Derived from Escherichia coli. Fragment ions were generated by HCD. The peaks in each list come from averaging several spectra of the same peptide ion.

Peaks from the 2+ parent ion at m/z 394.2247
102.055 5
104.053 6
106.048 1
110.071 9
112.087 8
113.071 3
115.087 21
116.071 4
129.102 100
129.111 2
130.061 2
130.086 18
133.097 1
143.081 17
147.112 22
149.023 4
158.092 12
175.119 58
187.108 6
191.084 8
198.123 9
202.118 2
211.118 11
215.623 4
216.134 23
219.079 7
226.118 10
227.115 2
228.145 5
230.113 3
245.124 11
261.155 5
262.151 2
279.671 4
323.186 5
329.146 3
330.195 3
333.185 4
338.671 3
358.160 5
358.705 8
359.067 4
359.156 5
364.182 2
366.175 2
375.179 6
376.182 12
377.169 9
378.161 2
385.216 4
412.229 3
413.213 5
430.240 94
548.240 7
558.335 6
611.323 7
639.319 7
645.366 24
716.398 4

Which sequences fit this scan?
AASKPASR [99%]

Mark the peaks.
  175.12 y1
  262.15 y2
  333.19 y3
  430.24 y4
  215.62 y4^2+
  558.34 y5
  279.67 y5^2+
  645.37 y6
  323.19 y6^2+
  716.40 y7
  358.71 y7^2+
  143.08 b2
  230.11 b3
  158.09 y1-NH3
  245.12 y2-NH3
  412.23 y4-H2O
  413.21 y4-NH3
  115.09 a2
  202.12 a3
  385.22 precursor-H2O^2+
  198.12 internal SK-H2O
  216.13 internal SK
  112.09 immonium R-NH3
  129.11 immonium R

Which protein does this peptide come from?
Cell division protein DamX (damX, P11557), residues 94 to 101.